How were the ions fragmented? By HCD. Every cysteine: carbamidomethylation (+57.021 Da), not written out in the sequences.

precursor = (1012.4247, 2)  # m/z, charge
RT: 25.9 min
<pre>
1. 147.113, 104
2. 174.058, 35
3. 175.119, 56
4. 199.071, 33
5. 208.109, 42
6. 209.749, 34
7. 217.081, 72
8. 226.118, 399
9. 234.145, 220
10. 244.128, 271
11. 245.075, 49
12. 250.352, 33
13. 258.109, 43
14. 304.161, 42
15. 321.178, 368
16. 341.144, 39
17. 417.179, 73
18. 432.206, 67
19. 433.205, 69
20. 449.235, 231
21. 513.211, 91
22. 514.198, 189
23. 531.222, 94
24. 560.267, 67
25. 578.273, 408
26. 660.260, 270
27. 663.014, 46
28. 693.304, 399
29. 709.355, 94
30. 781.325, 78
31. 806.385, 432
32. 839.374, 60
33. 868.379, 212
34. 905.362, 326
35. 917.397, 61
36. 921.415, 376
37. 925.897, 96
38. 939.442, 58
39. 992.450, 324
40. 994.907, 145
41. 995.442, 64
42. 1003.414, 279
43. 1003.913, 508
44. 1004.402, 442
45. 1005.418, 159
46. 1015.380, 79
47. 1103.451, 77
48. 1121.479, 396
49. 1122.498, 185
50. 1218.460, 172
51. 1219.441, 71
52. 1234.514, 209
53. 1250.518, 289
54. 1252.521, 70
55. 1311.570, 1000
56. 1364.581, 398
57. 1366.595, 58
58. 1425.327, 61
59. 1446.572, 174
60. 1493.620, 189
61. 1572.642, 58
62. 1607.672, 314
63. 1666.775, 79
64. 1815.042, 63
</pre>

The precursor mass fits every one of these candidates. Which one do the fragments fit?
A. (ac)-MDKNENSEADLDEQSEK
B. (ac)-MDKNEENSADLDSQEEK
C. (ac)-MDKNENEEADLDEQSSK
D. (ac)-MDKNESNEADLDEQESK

Chosen: C ((ac)-MDKNENEEADLDEQSSK).

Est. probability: 0.99
Peaks accounted for:
  147.113 y1
  174.058 b1
  217.081 int. DE-CO
  234.145 y2
  244.128 int. DK
  245.075 int. DE
  258.109 int. EQ
  321.178 y3
  417.179 b3
  432.206 y4-NH3
  449.235 y4
  513.211 b4-H2O
  514.198 b4-NH3
  531.222 b4
  560.267 y5-H2O
  578.273 y5
  660.260 b5
  693.304 y6
  806.385 y7
  868.379 y15^2+
  917.397 y16-NH3^2+
  921.415 y8
  925.897 y16^2+
  992.450 y9
  1003.414 prec-H2O^2+
  1003.913 prec-NH3^2+
  1015.380 b8-NH3
  1121.479 y10
  1218.460 b10
  1250.518 y11
  1364.581 y12
  1446.572 b12
  1493.620 y13
  1607.672 y14